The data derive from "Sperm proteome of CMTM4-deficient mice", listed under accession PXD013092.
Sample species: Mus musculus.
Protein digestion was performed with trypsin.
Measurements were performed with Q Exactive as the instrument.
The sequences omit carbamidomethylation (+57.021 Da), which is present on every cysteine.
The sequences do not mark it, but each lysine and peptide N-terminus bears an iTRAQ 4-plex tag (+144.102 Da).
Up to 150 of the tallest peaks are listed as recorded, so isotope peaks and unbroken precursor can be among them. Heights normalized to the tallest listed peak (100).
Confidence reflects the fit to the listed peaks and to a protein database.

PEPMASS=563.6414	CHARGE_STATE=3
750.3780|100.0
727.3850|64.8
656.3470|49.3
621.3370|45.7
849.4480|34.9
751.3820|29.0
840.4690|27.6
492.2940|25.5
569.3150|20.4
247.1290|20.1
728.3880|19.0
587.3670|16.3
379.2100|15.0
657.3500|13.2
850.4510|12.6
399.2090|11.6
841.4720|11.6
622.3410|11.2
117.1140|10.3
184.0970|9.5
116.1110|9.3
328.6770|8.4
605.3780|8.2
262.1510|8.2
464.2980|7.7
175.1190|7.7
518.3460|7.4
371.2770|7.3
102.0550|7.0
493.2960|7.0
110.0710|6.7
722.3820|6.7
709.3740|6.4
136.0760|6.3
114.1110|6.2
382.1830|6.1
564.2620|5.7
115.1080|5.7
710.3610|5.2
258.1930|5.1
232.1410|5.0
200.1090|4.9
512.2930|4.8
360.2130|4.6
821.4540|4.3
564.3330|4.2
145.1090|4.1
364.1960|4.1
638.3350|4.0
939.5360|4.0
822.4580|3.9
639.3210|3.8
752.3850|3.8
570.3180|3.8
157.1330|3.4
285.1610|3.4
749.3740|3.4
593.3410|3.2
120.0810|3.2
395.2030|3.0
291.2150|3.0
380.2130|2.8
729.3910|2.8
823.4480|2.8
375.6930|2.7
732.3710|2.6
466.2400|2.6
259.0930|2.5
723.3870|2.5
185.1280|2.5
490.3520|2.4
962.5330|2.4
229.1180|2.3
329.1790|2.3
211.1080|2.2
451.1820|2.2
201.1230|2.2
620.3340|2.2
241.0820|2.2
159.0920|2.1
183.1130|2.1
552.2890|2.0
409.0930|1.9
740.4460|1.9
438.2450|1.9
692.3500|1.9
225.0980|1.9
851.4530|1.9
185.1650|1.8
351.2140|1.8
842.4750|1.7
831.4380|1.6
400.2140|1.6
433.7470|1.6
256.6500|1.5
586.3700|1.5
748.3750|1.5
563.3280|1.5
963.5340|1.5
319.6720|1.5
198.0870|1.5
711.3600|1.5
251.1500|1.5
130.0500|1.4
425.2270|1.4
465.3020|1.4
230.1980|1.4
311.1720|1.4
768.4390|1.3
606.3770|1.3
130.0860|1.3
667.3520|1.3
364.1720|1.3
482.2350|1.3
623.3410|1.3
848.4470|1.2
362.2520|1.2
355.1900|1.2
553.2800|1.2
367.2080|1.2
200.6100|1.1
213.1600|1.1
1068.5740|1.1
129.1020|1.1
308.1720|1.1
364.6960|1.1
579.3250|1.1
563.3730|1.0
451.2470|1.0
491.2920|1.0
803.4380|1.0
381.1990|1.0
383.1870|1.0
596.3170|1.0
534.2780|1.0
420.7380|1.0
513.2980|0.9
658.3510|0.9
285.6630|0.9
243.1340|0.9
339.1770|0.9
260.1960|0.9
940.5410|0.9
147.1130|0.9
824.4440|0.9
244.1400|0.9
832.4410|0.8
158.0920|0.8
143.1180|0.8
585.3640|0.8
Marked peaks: b5 = 750.38, y7 = 727.39, y6 = 656.35, b4 = 621.34, b6 = 849.45, b5 M+1 = 751.38, y8 = 840.47, b3 = 492.29, y5 = 569.32, y7 M+1 = 728.39, b2 = 379.21, y6 M+1 = 657.35, b6 M+1 = 850.45, y3 = 399.21, y8 M+1 = 841.47, b4 M+1 = 622.34, reporter = 117.11, reporter = 116.11, y6^2+ = 328.68, y2 = 262.15, a3 = 464.30, y1 = 175.12, Imm-E = 102.06, b3 M+1 = 493.30, Imm-H = 110.07, a5 = 722.38, y7-18 = 709.37, reporter = 114.11, y3-17 = 382.18, reporter = 115.11, y7-17 = 710.36, b1 = 232.14, y3^2+ = 200.11, y4 = 512.29, a6 = 821.45, cleaved tag = 145.11, y7^2+ = 364.20, y6-18 = 638.34, y9 = 939.54, a6 M+1 = 822.46, y6-17 = 639.32, b5 M+2 = 752.39, y5 M+1 = 570.32, int LA-28 = 157.13, y5^2+ = 285.16, a4 = 593.34, Imm-F = 120.08, int SGLH = 395.20, b2 M+1 = 380.21, y7 M+2 = 729.39, y8-17 = 823.45, b5-18 = 732.37, int EE = 259.09, a5 M+1 = 723.39, int LA = 185.13, b7 = 962.53, int EV = 229.12, int LASG = 329.18, int EV-18 = 211.11, int EV-28 = 201.12, int EE-18 = 241.08, y5-17 = 552.29, int HS = 225.10, b6 M+2 = 851.45, int VL-28 = 185.17, a2 = 351.21, y8 M+2 = 842.48, b6-18 = 831.44, y3 M+1 = 400.21, y4^2+ = 256.65, b7 M+1 = 963.53, y6-18^2+ = 319.67, y7-17 M+1 = 711.36, int LH = 251.15, a3 M+1 = 465.30, b4 M+2 = 623.34, y7-18^2+ = 355.19, y3^2+ M+1 = 200.61, int VL = 213.16, y10 = 1068.57, int GLH = 308.17, y7^2+ M+1 = 364.70, y3-18 = 381.20, y3-17 M+1 = 383.19, y8^2+ = 420.74, y4 M+1 = 513.30, y6 M+2 = 658.35, y5^2+ M+1 = 285.66, int LE = 243.13, y9 M+1 = 940.54, y8-17 M+1 = 824.44, y2-18 = 244.14, b6-18 M+1 = 832.44, y1-17 = 158.09
Top candidate: SFLEEVLASGLHSR
Probability correct: 99%
Calculated monoisotopic mass: 1687.9015 Da
Precursor mass error: +0.5 ppm
Matched intensity: 82%
Backbone bonds with an ion: 13 of 13
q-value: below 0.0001
Protein: Vacuolar protein sorting-associated protein 45 (Vps45, P97390)
Species: Mus musculus
Observed mass: 1687.902 Da
Order taken from the database: none